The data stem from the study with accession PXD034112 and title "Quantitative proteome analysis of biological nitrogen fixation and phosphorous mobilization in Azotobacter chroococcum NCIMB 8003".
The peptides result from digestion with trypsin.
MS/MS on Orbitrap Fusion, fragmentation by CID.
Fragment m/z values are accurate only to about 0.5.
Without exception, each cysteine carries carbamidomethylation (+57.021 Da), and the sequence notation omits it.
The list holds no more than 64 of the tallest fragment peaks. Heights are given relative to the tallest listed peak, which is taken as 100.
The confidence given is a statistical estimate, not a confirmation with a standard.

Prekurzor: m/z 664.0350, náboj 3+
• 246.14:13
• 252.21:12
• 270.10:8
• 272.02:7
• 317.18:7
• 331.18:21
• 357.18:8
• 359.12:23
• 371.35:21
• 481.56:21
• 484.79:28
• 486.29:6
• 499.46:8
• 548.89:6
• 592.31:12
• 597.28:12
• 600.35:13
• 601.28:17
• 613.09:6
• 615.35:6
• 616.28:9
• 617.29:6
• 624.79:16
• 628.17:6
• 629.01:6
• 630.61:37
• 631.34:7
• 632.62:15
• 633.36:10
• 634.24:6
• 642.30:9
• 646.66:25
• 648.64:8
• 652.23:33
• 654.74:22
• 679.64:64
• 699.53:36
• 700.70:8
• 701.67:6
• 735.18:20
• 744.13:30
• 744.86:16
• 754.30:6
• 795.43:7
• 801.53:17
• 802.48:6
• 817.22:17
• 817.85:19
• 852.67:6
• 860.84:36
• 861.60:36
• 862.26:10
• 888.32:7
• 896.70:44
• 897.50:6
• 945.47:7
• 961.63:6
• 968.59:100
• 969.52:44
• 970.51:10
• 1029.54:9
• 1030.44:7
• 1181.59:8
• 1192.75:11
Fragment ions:
y(3)	371.35
y(4)	499.46
y(5)	600.35
y(6)	699.53
y(8)	961.63
y(12)^2	679.64
y(13)^2	744.13
y(14)^2	817.85
y(16)^2	896.70
b(3)	270.10
b(4)	357.18
b(6)	633.36
b(8)	801.53
b(10)	1029.54
b(11)	1192.75
b(11)^2	597.28
b(12)^2	646.66
y(13)-H2O^2	735.18
b(3)-H2O	252.21
b(5)-H2O	486.29
b(6)-H2O	615.35
y(8)^2 or y(4)-H2O	481.56
y(17)^3 or y(11)^2	630.61
y(6) 13C	700.70
b(8) 13C	802.48
b(10) 13C	1030.44
Top hit: TPASFEPAIDYVVTKVPR [99%]
Modifications: none; Elemental formula: C92H144N22O27; Cleavages seen: 12 of 17; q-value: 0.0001; Order not fixed by the main ion series: T1-P2, P7-A8, I9-D10, V16-R18